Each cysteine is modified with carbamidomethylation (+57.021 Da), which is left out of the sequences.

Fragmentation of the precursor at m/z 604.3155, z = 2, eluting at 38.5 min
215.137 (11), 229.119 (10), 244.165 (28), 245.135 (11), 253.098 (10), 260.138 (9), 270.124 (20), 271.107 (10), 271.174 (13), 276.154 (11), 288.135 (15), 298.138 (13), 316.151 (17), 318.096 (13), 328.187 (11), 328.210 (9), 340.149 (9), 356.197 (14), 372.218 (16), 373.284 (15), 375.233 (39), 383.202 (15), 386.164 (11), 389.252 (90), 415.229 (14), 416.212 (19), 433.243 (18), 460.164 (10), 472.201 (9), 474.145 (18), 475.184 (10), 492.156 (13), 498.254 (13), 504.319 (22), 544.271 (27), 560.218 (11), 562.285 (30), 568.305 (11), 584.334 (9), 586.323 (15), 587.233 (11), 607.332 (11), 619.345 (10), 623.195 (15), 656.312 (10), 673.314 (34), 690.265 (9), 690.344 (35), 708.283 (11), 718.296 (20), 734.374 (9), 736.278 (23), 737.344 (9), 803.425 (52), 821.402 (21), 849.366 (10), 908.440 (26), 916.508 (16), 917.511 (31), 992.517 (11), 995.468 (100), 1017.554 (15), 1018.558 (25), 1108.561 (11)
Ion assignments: 373.284 y3, 504.319 y4, 619.345 y5, 734.374 y6, 821.402 y7, 908.440 y8, 995.468 y9, 1108.561 y10
Candidate peptides:
1. VLSSSDDMLIK	99%
Chemical formula: C51H90N12O19S
Monoisotopic mass: 1206.6166 Da
Precursor error: -0.1 ppm
Intensity explained: 18%
Cleavages seen: 8 of 10
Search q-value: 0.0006
Peptide ends: one end was not made by the enzyme
Stretches of unproven order: L9-K11

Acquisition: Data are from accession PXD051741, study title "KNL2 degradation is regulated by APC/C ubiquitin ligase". The specimen is from Arabidopsis thaliana. The sample: extract: IgG bead affinity purification, in-gel tryptic digest. The peptides come from proteins digested with trypsin. These spectra were measured on maXis.